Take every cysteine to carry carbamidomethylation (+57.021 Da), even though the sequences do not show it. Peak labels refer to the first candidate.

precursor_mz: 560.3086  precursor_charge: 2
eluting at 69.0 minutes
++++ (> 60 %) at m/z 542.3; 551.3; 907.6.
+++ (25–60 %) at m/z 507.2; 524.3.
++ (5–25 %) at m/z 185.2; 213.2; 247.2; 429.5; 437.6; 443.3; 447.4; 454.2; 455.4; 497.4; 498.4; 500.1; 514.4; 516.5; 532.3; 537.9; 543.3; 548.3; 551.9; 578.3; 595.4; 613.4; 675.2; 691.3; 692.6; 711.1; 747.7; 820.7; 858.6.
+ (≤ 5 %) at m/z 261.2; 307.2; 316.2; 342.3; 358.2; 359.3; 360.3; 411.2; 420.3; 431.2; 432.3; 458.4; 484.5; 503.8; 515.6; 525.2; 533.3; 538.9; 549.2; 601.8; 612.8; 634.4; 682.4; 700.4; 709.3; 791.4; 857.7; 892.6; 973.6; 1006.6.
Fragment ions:
307.2 y2
420.3 y3
507.2 y4
578.3 y5
691.3 y6
907.6 y8
1006.6 y9
503.8 y9(2+)
213.2 b2
429.5 b4
542.3 b5
613.4 b6
700.4 b7
973.6 b9
411.2 b4-H2O
524.3 b5-H2O
595.4 b6-H2O
682.4 b7-H2O
185.2 a2
551.3 precursor-H2O(2+)
525.2 b5-H2O 13C
543.3 b5 13C
Top hit: IVSELASLCK [0.99]
Modifications: only the fixed ones | Formula: C48H86N12O16S | Monoisotopic mass: 1118.6005 Da | Error: +1.9 ppm | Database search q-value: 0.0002 | Precursor neutral mass: 1118.603 Da

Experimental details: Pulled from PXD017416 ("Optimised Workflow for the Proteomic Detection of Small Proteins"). Source organism: Bacillus subtilis subsp. subtilis str. 168. Conditions of this sample: strain: 168 trp+; material: cells; extract: trypsin digest; method: LTQ Orbitrap Elite, CID. Proteins were digested with trypsin. Fragmentation by CID. Fragment tolerance: 0.5 m/z.